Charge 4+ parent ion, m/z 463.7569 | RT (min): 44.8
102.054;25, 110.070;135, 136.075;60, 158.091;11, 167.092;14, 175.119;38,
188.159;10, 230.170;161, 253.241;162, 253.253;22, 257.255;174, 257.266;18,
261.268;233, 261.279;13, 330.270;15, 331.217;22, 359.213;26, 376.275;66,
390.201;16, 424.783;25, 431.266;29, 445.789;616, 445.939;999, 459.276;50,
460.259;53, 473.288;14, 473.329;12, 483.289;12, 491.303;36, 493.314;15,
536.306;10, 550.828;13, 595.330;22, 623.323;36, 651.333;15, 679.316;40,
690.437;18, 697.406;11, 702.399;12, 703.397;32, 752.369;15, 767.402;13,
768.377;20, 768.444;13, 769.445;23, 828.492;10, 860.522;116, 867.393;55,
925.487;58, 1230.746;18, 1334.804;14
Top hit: (tmt)-ETYEDHK(tmt)DK(tmt)
Match probability: 99%
PTMs: a TMT 6/10/11-plex tag on the N-terminus, a TMT 6/10/11-plex tag on K7 and a TMT 6/10/11-plex tag on K9; Formula: C73[13C]12H133N16[15N]3O26; Monoisotopic mass: 1850.9983 Da; Mass error: +0.1 ppm; Share of listed intensity explained: 21%; Cleavages seen: 8 of 8; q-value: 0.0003; Observed mass: 1850.998 Da; Stretches of unproven order: none
Fragment assignments: 102.054 immonium E; 110.070 immonium H; 136.075 immonium Y; 230.170 cleaved tag; 331.217 a1; 359.213 b1; 376.275 y1; 424.783 y3++; 460.259 b2; 473.288 y2-H2O; 491.303 y2; 493.314 y4++; 550.828 y5++; 595.330 a3; 623.323 b3; 752.369 b4; 867.393 b5

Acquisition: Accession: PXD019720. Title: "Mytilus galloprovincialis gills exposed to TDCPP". Organism of origin: Mytilus galloprovincialis. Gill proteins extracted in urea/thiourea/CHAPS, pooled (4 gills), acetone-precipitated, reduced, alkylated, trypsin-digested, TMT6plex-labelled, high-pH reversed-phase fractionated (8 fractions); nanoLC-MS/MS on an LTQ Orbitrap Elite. Sample conditions: run type: fraction series; material: gills; mixed conditions: control, solvent control (acetone) and TDCPP 10 µg/L at 7 and 28 days; extract: high pH reversed-phase peptide fraction; fraction: fraction 4. The peptides result from digestion with trypsin. The mass spectrometer used for acquisition was LTQ Orbitrap Elite.